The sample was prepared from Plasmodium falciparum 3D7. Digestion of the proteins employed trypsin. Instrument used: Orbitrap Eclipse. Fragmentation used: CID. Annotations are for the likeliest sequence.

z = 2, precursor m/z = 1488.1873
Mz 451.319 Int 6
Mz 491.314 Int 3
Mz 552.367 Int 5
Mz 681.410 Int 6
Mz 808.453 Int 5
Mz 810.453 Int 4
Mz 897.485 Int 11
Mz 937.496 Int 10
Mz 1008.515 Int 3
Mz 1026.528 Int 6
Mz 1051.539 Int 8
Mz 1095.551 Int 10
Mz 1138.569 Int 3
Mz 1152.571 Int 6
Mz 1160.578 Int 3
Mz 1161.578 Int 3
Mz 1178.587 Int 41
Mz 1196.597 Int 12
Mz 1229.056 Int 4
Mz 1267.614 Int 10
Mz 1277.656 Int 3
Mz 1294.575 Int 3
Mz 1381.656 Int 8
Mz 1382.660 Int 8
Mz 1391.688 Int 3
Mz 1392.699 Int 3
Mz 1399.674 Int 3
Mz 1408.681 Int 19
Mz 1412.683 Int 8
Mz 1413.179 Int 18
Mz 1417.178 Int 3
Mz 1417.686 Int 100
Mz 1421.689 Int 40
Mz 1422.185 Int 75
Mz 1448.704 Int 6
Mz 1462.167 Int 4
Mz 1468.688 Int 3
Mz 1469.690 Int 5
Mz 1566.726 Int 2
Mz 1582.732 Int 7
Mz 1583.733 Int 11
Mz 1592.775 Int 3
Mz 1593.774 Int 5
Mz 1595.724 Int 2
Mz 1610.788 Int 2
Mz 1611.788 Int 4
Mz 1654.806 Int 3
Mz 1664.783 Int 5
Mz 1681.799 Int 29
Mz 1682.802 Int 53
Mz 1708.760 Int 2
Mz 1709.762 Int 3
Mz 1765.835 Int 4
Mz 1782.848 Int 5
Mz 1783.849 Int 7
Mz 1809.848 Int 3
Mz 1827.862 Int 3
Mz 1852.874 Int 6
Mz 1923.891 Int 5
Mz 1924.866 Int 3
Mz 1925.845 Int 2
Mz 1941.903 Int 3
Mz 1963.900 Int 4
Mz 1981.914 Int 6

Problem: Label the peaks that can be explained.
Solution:
y1	451.319
b2	491.314
y2	552.367
y3	681.410
b5	808.453
y4	810.453
y5	897.485
b6	937.496
y6-H2O	1008.515
y6	1026.528
b7	1051.539
y7-H3PO4	1095.551
b8	1138.569
y8-H3PO4	1196.597
b9	1267.614
y8	1294.575
b10	1381.656
b10 isotope	1382.660
b11	1468.688
b11 isotope	1469.690
b12	1582.732
b12 isotope	1583.733
y12-H3PO4	1610.788
y12-H3PO4 isotope	1611.788
b13-NH3	1664.783
b13	1681.799
b13 isotope	1682.802
y12	1708.760
y12 isotope	1709.762
b14-NH3	1765.835
b14	1782.848
b14 isotope	1783.849

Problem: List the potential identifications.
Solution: [+304.2071]-VSGPYENSENSNVTS[+79.9663]ESEETK[+304.2071]
Confidence: 98%

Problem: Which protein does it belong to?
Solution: Processed variable antigen (P08116), residues 139 to 159; it is shared, with other genes numbering 2.